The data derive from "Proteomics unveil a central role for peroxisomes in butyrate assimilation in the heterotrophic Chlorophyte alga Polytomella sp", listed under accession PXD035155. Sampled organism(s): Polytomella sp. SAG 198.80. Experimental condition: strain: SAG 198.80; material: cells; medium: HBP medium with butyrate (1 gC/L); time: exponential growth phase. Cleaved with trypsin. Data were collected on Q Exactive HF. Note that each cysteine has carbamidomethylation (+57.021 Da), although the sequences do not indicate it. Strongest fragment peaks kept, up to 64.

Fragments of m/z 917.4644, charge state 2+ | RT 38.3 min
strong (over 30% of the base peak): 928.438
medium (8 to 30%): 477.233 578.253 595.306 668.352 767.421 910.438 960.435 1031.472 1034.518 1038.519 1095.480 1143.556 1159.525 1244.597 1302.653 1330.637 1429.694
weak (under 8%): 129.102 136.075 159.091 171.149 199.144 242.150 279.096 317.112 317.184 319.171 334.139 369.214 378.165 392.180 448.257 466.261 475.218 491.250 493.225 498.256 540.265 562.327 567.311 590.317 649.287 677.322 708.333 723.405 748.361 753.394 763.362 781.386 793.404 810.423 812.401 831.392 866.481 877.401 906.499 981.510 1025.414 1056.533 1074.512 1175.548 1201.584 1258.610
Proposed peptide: VVYDITSKPPGTIEWE
Match probability: 99%
Other contenders: nothing close
PTMs: none; Molecular formula: C85H128N18O27; Calculated mass: 1832.9196 Da; Mass error: -2.9 ppm; Backbone bonds with an ion: 8 of 15; Source protein: GMP synthase [glutamine-hydrolyzing] (PPAR00522_LOCUS17703, A0A7S0YS74); Residues: 517-532
Assigned peaks:
136.075: imm Y
159.091: imm W
171.149: a2
199.144: b2
279.096: int(YD)
334.139: y2
369.214: int(PGTI)
378.165: int(VYD)
392.180: int(YDI)
466.261: int(PPGTI)
477.233: b4
491.250: int(VYDI)
493.225: int(YDIT)
498.256: int(PGTIE)
590.317: b5
595.306: int(PPGTIE)
831.392: y7
906.499: b8
928.438: y8
1038.519: y9-H2O
1056.533: y9
1143.556: y10